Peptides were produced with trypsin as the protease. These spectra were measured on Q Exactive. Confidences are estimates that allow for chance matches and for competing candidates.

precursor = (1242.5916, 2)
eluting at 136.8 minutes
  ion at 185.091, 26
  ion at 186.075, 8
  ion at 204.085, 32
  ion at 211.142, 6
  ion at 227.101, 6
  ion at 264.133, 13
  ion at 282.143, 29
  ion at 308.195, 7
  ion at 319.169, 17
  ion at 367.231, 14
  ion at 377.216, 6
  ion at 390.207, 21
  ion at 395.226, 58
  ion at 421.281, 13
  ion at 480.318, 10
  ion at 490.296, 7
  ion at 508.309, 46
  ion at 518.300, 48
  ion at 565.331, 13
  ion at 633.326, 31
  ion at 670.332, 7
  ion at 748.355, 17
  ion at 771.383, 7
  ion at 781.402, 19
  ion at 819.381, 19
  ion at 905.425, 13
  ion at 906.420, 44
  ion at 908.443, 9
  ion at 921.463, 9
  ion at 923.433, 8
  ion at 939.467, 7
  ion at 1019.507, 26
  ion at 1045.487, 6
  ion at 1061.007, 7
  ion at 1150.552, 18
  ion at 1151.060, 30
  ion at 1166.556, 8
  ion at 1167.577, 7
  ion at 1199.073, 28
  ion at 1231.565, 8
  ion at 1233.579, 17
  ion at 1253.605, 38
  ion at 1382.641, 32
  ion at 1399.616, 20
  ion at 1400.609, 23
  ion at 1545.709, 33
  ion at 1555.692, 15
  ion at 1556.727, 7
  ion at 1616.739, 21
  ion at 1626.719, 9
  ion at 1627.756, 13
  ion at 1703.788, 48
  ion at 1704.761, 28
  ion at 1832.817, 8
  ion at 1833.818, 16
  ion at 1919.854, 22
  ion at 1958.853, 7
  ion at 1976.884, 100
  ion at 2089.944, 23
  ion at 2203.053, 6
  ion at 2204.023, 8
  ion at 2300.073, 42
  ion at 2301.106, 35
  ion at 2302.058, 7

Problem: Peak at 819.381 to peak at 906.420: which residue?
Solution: The observed gap, 87.039, agrees with the residue mass of serine (S), 87.032.

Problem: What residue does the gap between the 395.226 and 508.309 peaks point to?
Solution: The distance between the peaks is 113.083, which fits the residue mass of leucine or isoleucine (L/I), 113.084.

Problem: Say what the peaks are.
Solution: 319.169 -> y3 +SGR; 390.207 -> y4 +A; 518.300 -> y5 +K; 633.326 -> y6 +D; 748.355 -> y7 +D; 819.381 -> y8 +A; 906.420 -> y9 +S; 1019.507 -> y10 +L; 1166.556 -> y11 +F; 1253.605 -> y12 +S; 1382.641 -> y13 +E; 1545.709 -> y14 +Y; 1616.739 -> y15 +A; 1703.788 -> y16 +S; 1832.817 -> y17 +E; 1919.854 -> y18 +S; 1976.884 -> y19 +G; 2089.944 -> y20 +I; 1045.487 -> y20(2+); 2203.053 -> y21 +L; 2300.073 -> y22 +P; 1150.552 -> y22(2+); 1199.073 -> y23(2+) +P; 185.091 -> b2 +SP; 282.143 -> b3 +P; 395.226 -> b4 +L; 508.309 -> b5 +I; 565.331 -> b6 +G; 781.402 -> b8 +SE; 939.467 -> b10 +SA; 1231.565 -> b12 +YE; 1958.853 -> y19-H2O; 264.133 -> b3-H2O; 377.216 -> b4-H2O; 490.296 -> b5-H2O; 921.463 -> b10-H2O; 1833.818 -> b18-H2O; 367.231 -> a4; 1233.579 -> parent-H2O(2+); 211.142 -> internal PL; 308.195 -> internal PPL; 421.281 -> internal PPLI; 1151.060 -> y22(2+) M+1

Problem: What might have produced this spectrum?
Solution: SPPLIGSESAYESFLSADDKASGR
Estimated confidence: very likely, 90%

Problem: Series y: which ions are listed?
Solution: y3, y4, y5, y6, y7, y8, y9, y10, y11, y12, y13, y14, y15, y16, y17, y18, y19, y20, y21, y22 and y23.

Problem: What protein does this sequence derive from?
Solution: Microtubule-associated protein 1B (EGK_16567, G7MU92, Macaca mulatta), residues 1400 to 1423; the same sequence is also encoded elsewhere (other genes: 1).